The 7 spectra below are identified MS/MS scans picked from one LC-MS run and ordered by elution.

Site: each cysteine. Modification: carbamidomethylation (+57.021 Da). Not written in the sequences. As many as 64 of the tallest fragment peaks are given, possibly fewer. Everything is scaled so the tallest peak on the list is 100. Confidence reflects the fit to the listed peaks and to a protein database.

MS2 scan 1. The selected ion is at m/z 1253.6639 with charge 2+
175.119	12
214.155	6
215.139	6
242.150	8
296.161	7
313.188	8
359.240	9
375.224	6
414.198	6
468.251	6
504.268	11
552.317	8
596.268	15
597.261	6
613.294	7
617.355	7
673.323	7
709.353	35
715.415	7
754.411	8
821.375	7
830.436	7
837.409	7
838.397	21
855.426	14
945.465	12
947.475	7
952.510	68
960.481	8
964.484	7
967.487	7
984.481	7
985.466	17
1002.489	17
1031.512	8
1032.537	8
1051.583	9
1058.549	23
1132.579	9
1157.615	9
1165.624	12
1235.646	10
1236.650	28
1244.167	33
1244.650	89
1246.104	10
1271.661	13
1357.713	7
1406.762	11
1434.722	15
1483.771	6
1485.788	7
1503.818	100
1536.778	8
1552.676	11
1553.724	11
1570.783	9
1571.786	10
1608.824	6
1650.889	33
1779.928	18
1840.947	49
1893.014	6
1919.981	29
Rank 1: QLAEGNLEFPGLANVPTHLELDK picked at isotope +1 (firm, 99%)
Matched intensity: 62%
Identified fragments:
175.119	12	unknown
214.155	6	a(2)
215.139	6	unknown
242.150	8	b(2)
296.161	7	b(3)-NH3
313.188	8	b(3)
359.240	9	unknown
375.224	6	y(3)
414.198	6	int(EGNL)
468.251	6	unknown
504.268	11	y(4)
552.317	8	int(PGLANV)
596.268	15	b(6)-NH3
597.261	6	unknown
613.294	7	b(6)
617.355	7	y(5)
673.323	7	unknown
709.353	35	b(7)-NH3
715.415	7	unknown
754.411	8	y(6)
821.375	7	unknown
830.436	7	unknown
837.409	7	b(8)-H2O
838.397	21	b(8)-NH3
855.426	14	b(8)
945.465	12	unknown
947.475	7	unknown
952.510	68	y(8)
960.481	8	unknown
964.484	7	unknown
967.487	7	unknown
984.481	7	b(9)-H2O
985.466	17	b(9)-NH3
1002.489	17	b(9)
1031.512	8	unknown
1032.537	8	y(19)++
1051.583	9	y(9)
1058.549	23	unknown
1132.579	9	y(21)++
1157.615	9	unknown
1165.624	12	y(10)
1235.646	10	unknown
1236.650	28	y(11)
1244.167	33	unknown
1244.650	89	precursor-NH3++
1246.104	10	unknown
1271.661	13	unknown
1357.713	7	unknown
1406.762	11	y(13)
1434.722	15	unknown
1483.771	6	unknown
1485.788	7	unknown
1503.818	100	y(14)
1536.778	8	b(15)-NH3
1552.676	11	unknown
1553.724	11	unknown
1570.783	9	unknown
1571.786	10	unknown
1608.824	6	unknown
1650.889	33	y(15)
1779.928	18	y(16)
1840.947	49	unknown
1893.014	6	y(17)
1919.981	29	unknown

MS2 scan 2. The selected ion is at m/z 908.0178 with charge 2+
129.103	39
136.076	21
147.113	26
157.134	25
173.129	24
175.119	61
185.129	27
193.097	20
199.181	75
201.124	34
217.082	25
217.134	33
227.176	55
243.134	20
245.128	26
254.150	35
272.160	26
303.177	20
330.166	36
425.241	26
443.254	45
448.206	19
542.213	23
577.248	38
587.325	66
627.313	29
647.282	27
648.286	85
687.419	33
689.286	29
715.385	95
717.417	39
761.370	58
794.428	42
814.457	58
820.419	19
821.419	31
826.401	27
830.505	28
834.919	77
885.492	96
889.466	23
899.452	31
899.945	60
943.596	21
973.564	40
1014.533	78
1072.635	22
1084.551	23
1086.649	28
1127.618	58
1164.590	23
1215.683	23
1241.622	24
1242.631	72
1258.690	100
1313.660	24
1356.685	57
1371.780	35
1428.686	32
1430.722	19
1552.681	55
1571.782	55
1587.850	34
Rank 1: ILSELGEELLAEELKK picked at isotope +1 (firm, 99%)
Matched intensity: 24%
Identified fragments:
129.103	39	y(1)-H2O
136.076	21	unknown
147.113	26	y(1)
157.134	25	unknown
173.129	24	unknown
175.119	61	unknown
185.129	27	unknown
193.097	20	unknown
199.181	75	a(2)
201.124	34	unknown
217.082	25	unknown
217.134	33	unknown
227.176	55	b(2)
243.134	20	unknown
245.128	26	unknown
254.150	35	unknown
272.160	26	unknown
303.177	20	unknown
330.166	36	int(LSE)
425.241	26	b(4)-H2O
443.254	45	b(4)
448.206	19	unknown
542.213	23	unknown
577.248	38	unknown
587.325	66	unknown
627.313	29	unknown
647.282	27	unknown
648.286	85	unknown
687.419	33	unknown
689.286	29	unknown
715.385	95	unknown
717.417	39	y(6)
761.370	58	unknown
794.428	42	y(14)++
814.457	58	unknown
820.419	19	unknown
821.419	31	unknown
826.401	27	unknown
830.505	28	y(7)
834.919	77	unknown
885.492	96	unknown
889.466	23	unknown
899.452	31	unknown
899.945	60	unknown
943.596	21	y(8)
973.564	40	unknown
1014.533	78	unknown
1072.635	22	y(9)
1084.551	23	unknown
1086.649	28	unknown
1127.618	58	unknown
1164.590	23	unknown
1215.683	23	unknown
1241.622	24	unknown
1242.631	72	unknown
1258.690	100	y(11)
1313.660	24	unknown
1356.685	57	unknown
1371.780	35	y(12)
1428.686	32	unknown
1430.722	19	unknown
1552.681	55	unknown
1571.782	55	unknown
1587.850	34	y(14)

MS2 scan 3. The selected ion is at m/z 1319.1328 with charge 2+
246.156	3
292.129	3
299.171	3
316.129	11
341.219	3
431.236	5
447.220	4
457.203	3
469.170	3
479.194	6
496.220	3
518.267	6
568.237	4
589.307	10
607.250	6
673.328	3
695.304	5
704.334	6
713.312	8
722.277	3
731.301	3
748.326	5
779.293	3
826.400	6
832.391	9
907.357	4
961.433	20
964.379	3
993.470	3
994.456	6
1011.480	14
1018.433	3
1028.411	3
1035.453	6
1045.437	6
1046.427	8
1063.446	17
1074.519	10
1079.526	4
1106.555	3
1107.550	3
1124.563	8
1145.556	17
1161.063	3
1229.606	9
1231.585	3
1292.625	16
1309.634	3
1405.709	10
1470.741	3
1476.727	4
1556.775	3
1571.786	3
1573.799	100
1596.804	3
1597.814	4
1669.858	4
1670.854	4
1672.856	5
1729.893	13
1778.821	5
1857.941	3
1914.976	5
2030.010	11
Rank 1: WEYQN(+0.98)GQGVPALFAIEQDASGQAR picked at isotope +1 (good, 90%)
Matched intensity: 70%
Identified fragments:
246.156	3	y(2)
292.129	3	int(YQ)
299.171	3	unknown
316.129	11	b(2)
341.219	3	unknown
431.236	5	y(4)
447.220	4	unknown
457.203	3	unknown
469.170	3	unknown
479.194	6	b(3)
496.220	3	unknown
518.267	6	y(5)
568.237	4	unknown
589.307	10	y(6)
607.250	6	b(4)
673.328	3	unknown
695.304	5	unknown
704.334	6	y(7)
713.312	8	unknown
722.277	3	b(5)
731.301	3	unknown
748.326	5	unknown
779.293	3	b(6)
826.400	6	unknown
832.391	9	y(8)
907.357	4	b(7)
961.433	20	y(9)
964.379	3	b(8)
993.470	3	unknown
994.456	6	unknown
1011.480	14	unknown
1018.433	3	unknown
1028.411	3	unknown
1035.453	6	a(9)
1045.437	6	b(9)-H2O
1046.427	8	b(9)-NH3
1063.446	17	b(9)
1074.519	10	y(10)
1079.526	4	y(21)++
1106.555	3	unknown
1107.550	3	unknown
1124.563	8	unknown
1145.556	17	y(11)
1161.063	3	y(22)++
1229.606	9	unknown
1231.585	3	unknown
1292.625	16	y(12)
1309.634	3	unknown
1405.709	10	y(13)
1470.741	3	unknown
1476.727	4	unknown
1556.775	3	y(15)-NH3
1571.786	3	unknown
1573.799	100	y(15)
1596.804	3	unknown
1597.814	4	unknown
1669.858	4	unknown
1670.854	4	unknown
1672.856	5	y(16)
1729.893	13	y(17)
1778.821	5	unknown
1857.941	3	y(18)
1914.976	5	y(19)
2030.010	11	y(20)

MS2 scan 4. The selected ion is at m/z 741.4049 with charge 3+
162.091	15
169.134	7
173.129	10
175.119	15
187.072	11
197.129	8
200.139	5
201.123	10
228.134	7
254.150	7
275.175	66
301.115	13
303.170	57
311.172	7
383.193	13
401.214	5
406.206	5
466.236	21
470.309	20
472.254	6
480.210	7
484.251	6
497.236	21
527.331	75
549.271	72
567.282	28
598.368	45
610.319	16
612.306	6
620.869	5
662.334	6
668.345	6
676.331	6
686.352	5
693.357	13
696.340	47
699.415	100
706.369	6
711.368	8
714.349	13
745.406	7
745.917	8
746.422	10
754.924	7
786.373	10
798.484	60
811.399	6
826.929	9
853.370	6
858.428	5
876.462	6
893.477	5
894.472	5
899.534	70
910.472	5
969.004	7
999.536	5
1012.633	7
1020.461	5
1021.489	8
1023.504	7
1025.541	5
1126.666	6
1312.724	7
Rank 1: (+26.02)-LYYTFPVGENLTVTAGPVVR (good, 85%)
Mass error: +6.5 ppm | Matched intensity: 81%
Identified fragments:
162.091	15	unknown
169.134	7	int(PV-CO)
173.129	10	int(TV-CO)
175.119	15	y(1)
187.072	11	int(GE)
197.129	8	int(PV)
200.139	5	int(NL-CO)
201.123	10	int(TV)
228.134	7	int(NL)
254.150	7	int(PVG)
275.175	66	a(2)
301.115	13	int(GEN)
303.170	57	b(2)
311.172	7	unknown
383.193	13	int(PVGE)
401.214	5	unknown
406.206	5	unknown
466.236	21	b(3)
470.309	20	y(4)
472.254	6	unknown
480.210	7	unknown
484.251	6	unknown
497.236	21	int(PVGEN)
527.331	75	y(5)
549.271	72	b(4)-H2O
567.282	28	b(4)
598.368	45	y(6)
610.319	16	int(PVGENL)
612.306	6	unknown
620.869	5	unknown
662.334	6	unknown
668.345	6	unknown
676.331	6	unknown
686.352	5	a(5)
693.357	13	unknown
696.340	47	b(5)-H2O
699.415	100	y(7)
706.369	6	unknown
711.368	8	unknown
714.349	13	b(5)
745.406	7	unknown
745.917	8	y(15)-H2O++
746.422	10	y(15)-H2O++ iso1
754.924	7	y(15)++
786.373	10	unknown
798.484	60	y(8)
811.399	6	b(6)
826.929	9	unknown
853.370	6	unknown
858.428	5	unknown
876.462	6	unknown
893.477	5	unknown
894.472	5	unknown
899.534	70	y(9)
910.472	5	b(7)
969.004	7	unknown
999.536	5	unknown
1012.633	7	unknown
1020.461	5	unknown
1021.489	8	unknown
1023.504	7	unknown
1025.541	5	unknown
1126.666	6	y(11)
1312.724	7	y(13)

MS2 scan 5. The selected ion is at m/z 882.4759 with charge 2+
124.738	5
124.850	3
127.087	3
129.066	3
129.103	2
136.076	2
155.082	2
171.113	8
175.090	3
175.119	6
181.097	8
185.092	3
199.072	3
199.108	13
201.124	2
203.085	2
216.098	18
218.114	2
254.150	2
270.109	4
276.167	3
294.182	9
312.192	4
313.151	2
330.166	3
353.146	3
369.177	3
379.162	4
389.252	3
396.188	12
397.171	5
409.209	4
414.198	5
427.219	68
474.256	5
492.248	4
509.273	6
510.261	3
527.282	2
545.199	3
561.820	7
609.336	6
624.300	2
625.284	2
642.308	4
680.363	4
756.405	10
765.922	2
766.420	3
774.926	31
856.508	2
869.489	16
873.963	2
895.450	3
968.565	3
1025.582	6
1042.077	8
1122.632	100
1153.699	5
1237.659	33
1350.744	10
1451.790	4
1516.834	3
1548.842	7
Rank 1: TNPTLDPGVIFGYLTR (firm, 99%)
Mass error: +6.7 ppm | Matched intensity: 87% | Specificity: one end was not made by the enzyme
Identified fragments:
124.738	5	unknown
124.850	3	unknown
127.087	3	int(PG-CO)
129.066	3	unknown
129.103	2	unknown
136.076	2	immonium Y
155.082	2	int(PG)
171.113	8	int(PT-CO)
175.090	3	unknown
175.119	6	y(1)
181.097	8	int(PT-H2O)
185.092	3	unknown
199.072	3	b(2)-NH3
199.108	13	int(PT)
201.124	2	unknown
203.085	2	unknown
216.098	18	b(2)
218.114	2	unknown
254.150	2	int(PGV)
270.109	4	int(DPG)
276.167	3	y(2)
294.182	9	int(PTL-H2O)
312.192	4	int(PTL)
313.151	2	b(3)
330.166	3	int(TLD)
353.146	3	unknown
369.177	3	int(DPGV)
379.162	4	unknown
389.252	3	y(3)
396.188	12	b(4)-H2O
397.171	5	b(4)-NH3
409.209	4	unknown
414.198	5	b(4)
427.219	68	int(PTLD)
474.256	5	unknown
492.248	4	unknown
509.273	6	b(5)-H2O
510.261	3	b(5)-NH3
527.282	2	b(5)
545.199	3	unknown
561.820	7	y(10)++
609.336	6	y(5)
624.300	2	b(6)-H2O
625.284	2	b(6)-NH3
642.308	4	b(6)
680.363	4	unknown
756.405	10	y(6)
765.922	2	y(14)-H2O++
766.420	3	y(14)-NH3++
774.926	31	y(14)++
856.508	2	unknown
869.489	16	y(7)
873.963	2	precursor-NH3++
895.450	3	b(9)
968.565	3	y(8)
1025.582	6	y(9)
1042.077	8	unknown
1122.632	100	y(10)
1153.699	5	unknown
1237.659	33	y(11)
1350.744	10	y(12)
1451.790	4	y(13)
1516.834	3	unknown
1548.842	7	y(14)

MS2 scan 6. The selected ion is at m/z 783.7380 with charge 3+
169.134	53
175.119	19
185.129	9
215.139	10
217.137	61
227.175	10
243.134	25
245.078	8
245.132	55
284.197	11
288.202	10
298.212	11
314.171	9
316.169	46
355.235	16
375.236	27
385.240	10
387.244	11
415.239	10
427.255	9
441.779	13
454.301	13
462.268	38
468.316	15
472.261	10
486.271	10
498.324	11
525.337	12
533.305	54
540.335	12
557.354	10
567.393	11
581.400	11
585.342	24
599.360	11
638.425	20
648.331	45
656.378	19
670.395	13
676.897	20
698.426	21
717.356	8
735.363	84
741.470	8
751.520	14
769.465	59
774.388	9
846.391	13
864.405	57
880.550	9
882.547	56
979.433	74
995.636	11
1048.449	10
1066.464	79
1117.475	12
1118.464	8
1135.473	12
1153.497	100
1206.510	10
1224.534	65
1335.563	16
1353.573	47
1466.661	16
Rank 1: LMAVGLLALLEASSDESDASSLR picked at isotope +1 (firm, 99%)
Matched intensity: 79%
Identified fragments:
169.134	53	unknown
175.119	19	y(1)
185.129	9	int(LA)
215.139	10	int(LE-CO)
217.137	61	a(2)
227.175	10	int(LL)
243.134	25	int(LE)
245.078	8	int(DE)
245.132	55	b(2)
284.197	11	int(GLL)
288.202	10	y(2)
298.212	11	int(LLA)
314.171	9	int(LEA)
316.169	46	b(3)
355.235	16	int(GLLA)
375.236	27	y(3)
385.240	10	unknown
387.244	11	a(4)
415.239	10	b(4)
427.255	9	int(ALLE)
441.779	13	unknown
454.301	13	unknown
462.268	38	y(4)
468.316	15	unknown
472.261	10	b(5)
486.271	10	unknown
498.324	11	unknown
525.337	12	unknown
533.305	54	y(5)
540.335	12	unknown
557.354	10	unknown
567.393	11	unknown
581.400	11	unknown
585.342	24	b(6)
599.360	11	unknown
638.425	20	unknown
648.331	45	y(6)
656.378	19	unknown
670.395	13	unknown
676.897	20	unknown
698.426	21	b(7)
717.356	8	y(7)-H2O
735.363	84	y(7)
741.470	8	a(8)
751.520	14	unknown
769.465	59	b(8)
774.388	9	unknown
846.391	13	y(8)-H2O
864.405	57	y(8)
880.550	9	unknown
882.547	56	b(9)
979.433	74	y(9)
995.636	11	b(10)
1048.449	10	y(10)-H2O
1066.464	79	y(10)
1117.475	12	unknown
1118.464	8	unknown
1135.473	12	unknown
1153.497	100	y(11)
1206.510	10	unknown
1224.534	65	y(12)
1335.563	16	y(13)-H2O
1353.573	47	y(13)
1466.661	16	y(14)

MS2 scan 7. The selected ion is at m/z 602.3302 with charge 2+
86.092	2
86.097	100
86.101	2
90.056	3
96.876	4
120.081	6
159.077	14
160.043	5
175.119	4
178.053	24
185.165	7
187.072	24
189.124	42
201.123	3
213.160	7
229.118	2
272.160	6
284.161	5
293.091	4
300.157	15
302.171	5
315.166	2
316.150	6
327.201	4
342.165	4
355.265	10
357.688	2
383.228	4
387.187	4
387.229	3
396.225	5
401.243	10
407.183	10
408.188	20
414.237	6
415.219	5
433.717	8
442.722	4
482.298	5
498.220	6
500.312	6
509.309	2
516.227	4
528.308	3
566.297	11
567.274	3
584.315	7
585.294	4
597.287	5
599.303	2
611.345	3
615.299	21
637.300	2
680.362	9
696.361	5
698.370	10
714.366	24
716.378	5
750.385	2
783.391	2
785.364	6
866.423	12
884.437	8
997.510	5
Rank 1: DAISEVVSTLVA (firm, 99%)
Mass error: +5.3 ppm | Matched intensity: 60% | Specificity: one end was not made by the enzyme
Identified fragments:
86.092	2	unknown
86.097	100	immonium L/I
86.101	2	unknown
90.056	3	y(1)
96.876	4	unknown
120.081	6	unknown
159.077	14	a(2)
160.043	5	unknown
175.119	4	unknown
178.053	24	unknown
185.165	7	int(LV-CO)
187.072	24	b(2)
189.124	42	y(2)
201.123	3	int(IS)
213.160	7	int(LV)
229.118	2	int(EV)
272.160	6	a(3)
284.161	5	int(STL-H2O)
293.091	4	unknown
300.157	15	b(3)
302.171	5	int(STL)
315.166	2	unknown
316.150	6	int(SEV)
327.201	4	unknown
342.165	4	unknown
355.265	10	unknown
357.688	2	unknown
383.228	4	unknown
387.187	4	b(4)
387.229	3	unknown
396.225	5	unknown
401.243	10	int(VSTL)
407.183	10	unknown
408.188	20	unknown
414.237	6	unknown
415.219	5	int(SEVV)
433.717	8	unknown
442.722	4	unknown
482.298	5	unknown
498.220	6	b(5)-H2O
500.312	6	unknown
509.309	2	unknown
516.227	4	b(5)
528.308	3	unknown
566.297	11	unknown
567.274	3	unknown
584.315	7	unknown
585.294	4	unknown
597.287	5	b(6)-H2O
599.303	2	unknown
611.345	3	unknown
615.299	21	b(6)
637.300	2	unknown
680.362	9	unknown
696.361	5	b(7)-H2O
698.370	10	unknown
714.366	24	b(7)
716.378	5	unknown
750.385	2	unknown
783.391	2	b(8)-H2O
785.364	6	unknown
866.423	12	unknown
884.437	8	b(9)-H2O
997.510	5	b(10)-H2O

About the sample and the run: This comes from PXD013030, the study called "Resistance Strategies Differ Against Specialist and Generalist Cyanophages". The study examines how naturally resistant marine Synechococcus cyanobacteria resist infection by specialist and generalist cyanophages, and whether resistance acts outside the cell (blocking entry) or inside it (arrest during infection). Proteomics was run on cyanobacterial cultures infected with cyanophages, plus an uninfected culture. Sample details: organism: Synechococcus; treatment: cyanophage infection. enzyme=trypsin. Spectra from Q Exactive, fragmentation method HCD.